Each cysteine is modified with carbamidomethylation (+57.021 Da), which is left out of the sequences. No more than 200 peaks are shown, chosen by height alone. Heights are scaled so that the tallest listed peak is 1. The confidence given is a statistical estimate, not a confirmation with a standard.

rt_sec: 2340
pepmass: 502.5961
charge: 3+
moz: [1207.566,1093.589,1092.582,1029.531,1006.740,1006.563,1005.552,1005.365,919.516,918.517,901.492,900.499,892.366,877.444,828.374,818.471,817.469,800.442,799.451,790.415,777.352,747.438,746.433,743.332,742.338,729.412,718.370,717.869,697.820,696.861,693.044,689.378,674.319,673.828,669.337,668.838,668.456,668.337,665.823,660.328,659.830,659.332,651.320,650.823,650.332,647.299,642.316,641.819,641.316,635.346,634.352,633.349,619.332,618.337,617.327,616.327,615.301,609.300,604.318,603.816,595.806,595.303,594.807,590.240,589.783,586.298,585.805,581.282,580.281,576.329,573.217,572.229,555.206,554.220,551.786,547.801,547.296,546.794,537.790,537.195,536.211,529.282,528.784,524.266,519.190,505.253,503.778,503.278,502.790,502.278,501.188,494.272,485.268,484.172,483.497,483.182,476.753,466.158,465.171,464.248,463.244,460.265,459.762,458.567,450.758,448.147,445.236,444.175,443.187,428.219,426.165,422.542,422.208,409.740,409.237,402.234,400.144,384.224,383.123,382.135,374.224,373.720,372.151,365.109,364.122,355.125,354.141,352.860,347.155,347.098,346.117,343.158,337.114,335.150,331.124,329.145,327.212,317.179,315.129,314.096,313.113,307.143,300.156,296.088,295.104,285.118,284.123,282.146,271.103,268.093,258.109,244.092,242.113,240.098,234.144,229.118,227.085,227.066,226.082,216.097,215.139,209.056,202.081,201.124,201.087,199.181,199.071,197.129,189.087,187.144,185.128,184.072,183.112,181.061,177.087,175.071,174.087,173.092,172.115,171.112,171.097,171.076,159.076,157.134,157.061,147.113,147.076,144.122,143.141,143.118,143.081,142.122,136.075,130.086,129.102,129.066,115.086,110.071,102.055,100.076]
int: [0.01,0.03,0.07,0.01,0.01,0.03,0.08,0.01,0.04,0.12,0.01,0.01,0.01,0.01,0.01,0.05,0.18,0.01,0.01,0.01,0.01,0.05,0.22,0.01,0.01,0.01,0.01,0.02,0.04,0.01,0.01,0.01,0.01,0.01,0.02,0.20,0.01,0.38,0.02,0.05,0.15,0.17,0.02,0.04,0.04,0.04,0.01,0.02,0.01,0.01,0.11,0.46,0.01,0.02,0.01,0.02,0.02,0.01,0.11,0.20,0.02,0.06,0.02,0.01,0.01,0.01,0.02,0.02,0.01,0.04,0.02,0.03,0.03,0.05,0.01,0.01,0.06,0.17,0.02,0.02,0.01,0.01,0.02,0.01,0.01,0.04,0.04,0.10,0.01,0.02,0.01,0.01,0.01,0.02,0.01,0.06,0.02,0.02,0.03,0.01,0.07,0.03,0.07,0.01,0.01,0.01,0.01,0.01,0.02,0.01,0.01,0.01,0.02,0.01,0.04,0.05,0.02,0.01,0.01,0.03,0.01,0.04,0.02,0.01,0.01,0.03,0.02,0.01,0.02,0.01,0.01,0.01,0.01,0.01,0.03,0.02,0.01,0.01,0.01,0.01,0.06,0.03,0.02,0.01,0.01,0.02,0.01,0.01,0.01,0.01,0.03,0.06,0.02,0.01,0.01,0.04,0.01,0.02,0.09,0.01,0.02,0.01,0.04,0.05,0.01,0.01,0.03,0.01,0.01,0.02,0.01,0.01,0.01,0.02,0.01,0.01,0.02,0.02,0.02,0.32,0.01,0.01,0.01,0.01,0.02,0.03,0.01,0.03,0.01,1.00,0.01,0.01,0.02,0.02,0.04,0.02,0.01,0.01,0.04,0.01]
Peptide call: AVENSSTAIGIRCK
Confidence: firm, 99%
Modifications: only the fixed ones
Chemical formula: C61H108N20O22S
Share of listed intensity explained: 75%
Organism: Homo sapiens
Residues the ladder does not order: none
Fragment ions:
- immonium E, 102.055
- y(1)-H2O, 129.102
- y(1)-NH3, 130.086
- a(2), 143.118
- a(2) M+1, 144.122
- internal SS-CO, 147.076
- y(1), 147.113
- internal SS-H2O, 157.061
- internal AI-CO, 157.134
- internal ST-H2O, 171.076
- b(2), 171.112
- b(2) M+1, 172.115
- internal TA, 173.092
- internal NS-CO, 174.087
- internal SS, 175.071
- internal NS-H2O, 184.072
- internal AI, 185.128
- internal ST, 189.087
- internal VE-CO, 201.124
- internal NS, 202.081
- internal EN-CO, 216.097
- internal EN-H2O, 226.082
- internal EN-H2O M+1, 227.085
- internal VE, 229.118
- internal EN, 244.092
- b(3)-H2O, 282.146
- b(3), 300.156
- y(2), 307.143
- internal ENS-H2O, 313.113
- y(5)^2+, 317.179
- internal GIR, 327.212
- internal ENS, 331.124
- internal VEN, 343.158
- internal SSTA, 347.155
- y(6)^2+, 373.720
- y(6)^2+ M+1, 374.224
- y(7)^2+, 409.237
- y(7)^2+ M+1, 409.740
- y(3)-H2O, 445.236
- y(8)-H2O^2+, 450.758
- y(8)^2+, 459.762
- y(8)^2+ M+1, 460.265
- y(3), 463.244
- y(3) M+1, 464.248
- y(9)-H2O^2+, 494.272
- y(10)-H2O^2+, 537.790
- y(10)^2+, 546.794
- y(10)^2+ M+1, 547.296
- y(10)^2+ M+2, 547.801
- y(4), 576.329
- y(11)-H2O^2+, 594.807
- y(11)-NH3^2+, 595.303
- y(11)-NH3^2+ M+1, 595.806
- y(11)^2+, 603.816
- y(11)^2+ M+1, 604.318
- y(5)-NH3, 616.327
- y(5)-NH3 M+1, 617.327
- y(5), 633.349
- y(5) M+1, 634.352
- y(12)-H2O^2+, 659.332
- y(12)-H2O^2+ M+1, 659.830
- y(12)-H2O^2+ M+2, 660.328
- y(12)^2+, 668.337
- y(12)^2+ M+1, 668.838
- y(12)^2+ M+2, 669.337
- y(13)^2+, 717.869
- y(13)^2+ M+1, 718.370
- y(6)-NH3, 729.412
- b(8)-H2O, 742.338
- y(6), 746.433
- y(6) M+1, 747.438
- y(7)-NH3, 800.442
- y(7), 817.469
- y(7) M+1, 818.471
- y(8)-H2O, 900.499
- y(8)-NH3, 901.492
- y(8), 918.517
- y(8) M+1, 919.516
- y(9), 1005.552
- y(9) M+1, 1006.563
- y(10), 1092.582
- y(10) M+1, 1093.589

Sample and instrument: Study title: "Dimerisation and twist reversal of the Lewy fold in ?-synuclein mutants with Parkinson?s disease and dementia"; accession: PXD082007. The biological source of the sample is Homo sapiens. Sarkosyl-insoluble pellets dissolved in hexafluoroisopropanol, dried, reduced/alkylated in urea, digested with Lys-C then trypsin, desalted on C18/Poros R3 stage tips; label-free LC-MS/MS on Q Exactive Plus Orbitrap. Sample details: material: brain; extract: sarkosyl-insoluble fraction; method: label-free LC-MS/MS, Q Exactive Plus. enzyme=trypsin. Spectra were acquired by HCD fragmentation.